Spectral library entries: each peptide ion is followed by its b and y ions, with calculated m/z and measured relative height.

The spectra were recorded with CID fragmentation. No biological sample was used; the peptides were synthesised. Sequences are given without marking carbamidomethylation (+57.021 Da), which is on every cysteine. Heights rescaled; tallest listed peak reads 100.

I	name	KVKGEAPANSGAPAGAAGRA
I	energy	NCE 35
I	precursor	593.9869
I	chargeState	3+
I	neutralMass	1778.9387
187.611  1 <y4 2+>, 207.147  1 <b4 2+>, 223.130  1 <y5 2+>, 228.171  1 <b2>, 246.156  1 <y2>,
271.668  1 <b5 2+>, 287.159  1 <y7 2+>, 303.178  3 <y3>, 307.187  1 <b6 2+>, 335.685  58 <y8 2+>,
355.713  1 <b7 2+>, 356.266  1 <b3>, 371.204  3 <y9 2+>, 374.215  5 <y4>, 391.232  1 <b8 2+>,
399.714  1 <y10 2+>, 413.287  1 <b4>, 443.230  1 <y11 2+>, 445.252  4 <y5>, 448.253  3 <b9 2+>,
491.769  6 <b10 2+>, 500.252  1 <y12 2+>, 502.273  27 <y6>, 520.280  7 <b11 2+>, 535.771  1 <y13 2+>,
542.330  6 <b5>, 555.799  78 <b12 2+>, 573.310  11 <y7>, 584.297  4 <y14 2+>, 604.325  2 <b13 2+>,
613.367  4 <b6>, 619.815  2 <y15 2+>, 639.844  14 <b14 2+>, 668.354  4 <b15 2+>, 670.363  100 <y8>,
684.337  1 <y16 2+>, 703.873  6 <b16 2+>, 710.420  1 <b7>, 712.847  1 <y17 2+>, 739.392  6 <b17 2+>,
741.400  5 <y9>, 767.902  1 <b18 2+>, 776.895  2 <y18 2+>, 781.457  4 <b8>, 798.422  9 <y10>,
826.429  4 <y19 2+>, 845.953  1 <b19 2+>, 885.454  4 <y11>, 895.500  2 <b9>, 982.532  1 <b10>,
999.497  1 <y12>, 1039.553  2 <b11>, 1070.534  1 <y13>, 1110.590  21 <b12>, 1167.587  1 <y14>,
1238.624  1 <y15>
$$$$

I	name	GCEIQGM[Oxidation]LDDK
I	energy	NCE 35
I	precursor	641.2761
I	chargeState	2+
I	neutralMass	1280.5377
218.059  14 <b2>, 262.140  10 <y2>, 319.147  1 <y5 2+>, 347.102  31 <b3>, 377.167  20 <y3>,
411.687  2 <y7 2+>, 460.186  38 <b4>, 468.229  1 <y8 2+>, 490.251  19 <y4>, 532.750  3 <y9 2+>,
588.245  31 <b5>, 637.286  1 <y5>, 645.266  1 <b6>, 694.308  100 <y6>, 792.302  15 <b7>,
822.366  70 <y7>, 905.386  12 <b8>, 935.450  40 <y8>, 1020.412  18 <b9>, 1064.493  39 <y9>,
1135.439  13 <b10>
$$$$

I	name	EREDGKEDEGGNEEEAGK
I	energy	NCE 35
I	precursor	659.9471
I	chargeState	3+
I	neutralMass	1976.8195
204.134  8 <y2>, 208.100  1 <b3 2+>, 265.614  1 <b4 2+>, 267.132  1 <y5 2+>, 275.171  28 <y3>,
286.151  7 <b2>, 294.125  1 <b5 2+>, 331.653  3 <y6 2+>, 358.172  5 <b6 2+>, 404.214  27 <y4>,
415.194  7 <b3>, 417.185  1 <y8 2+>, 422.693  24 <b7 2+>, 445.696  2 <y9 2+>, 480.207  92 <b8 2+>,
510.217  4 <y10 2+>, 530.221  73 <b4>, 533.257  23 <y5>, 544.728  19 <b9 2+>, 573.239  4 <b10 2+>,
587.242  24 <b5>, 601.750  7 <b11 2+>, 632.252  7 <y12 2+>, 662.299  2 <y6>, 696.300  4 <y13 2+>,
715.337  39 <b6>, 723.292  11 <b13 2+>, 724.810  74 <y14 2+>, 776.342  13 <y7>, 782.324  6 <y15 2+>,
787.814  19 <b14 2+>, 833.364  27 <y8>, 844.380  24 <b7>, 846.845  5 <y16 2+>, 852.335  39 <b15 2+>,
887.854  15 <b16 2+>, 890.385  100 <y9>, 916.364  20 <b17 2+>, 959.406  13 <b8>, 1019.428  95 <y10>,
1088.449  3 <b9>, 1134.455  23 <y11>, 1145.471  1 <b10>, 1202.492  1 <b11>, 1263.497  6 <y12>,
1316.535  1 <b12>, 1391.592  1 <y13>, 1445.578  1 <b13>, 1448.614  1 <y14>, 1574.620  1 <b14>
$$$$

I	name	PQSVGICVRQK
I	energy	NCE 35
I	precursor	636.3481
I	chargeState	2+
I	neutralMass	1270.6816
226.119  35 <b2>, 275.171  2 <y2>, 313.151  19 <b3>, 345.689  1 <y5 2+>, 402.231  1 <y6 2+>,
412.219  14 <b4>, 430.742  2 <y7 2+>, 431.272  24 <y3>, 469.241  3 <b5>, 480.276  3 <y8 2+>,
499.266  6 <b9 2+>, 523.792  22 <y9 2+>, 530.341  11 <y4>, 563.295  18 <b10 2+>, 582.325  18 <b6>,
587.822  22 <y10 2+>, 690.372  49 <y5>, 742.355  3 <b7>, 803.456  16 <y6>, 841.424  5 <b8>,
860.477  100 <y7>, 959.545  30 <y8>, 997.525  9 <b9>, 1046.578  90 <y9>, 1125.583  5 <b10>,
1174.636  2 <y10>
$$$$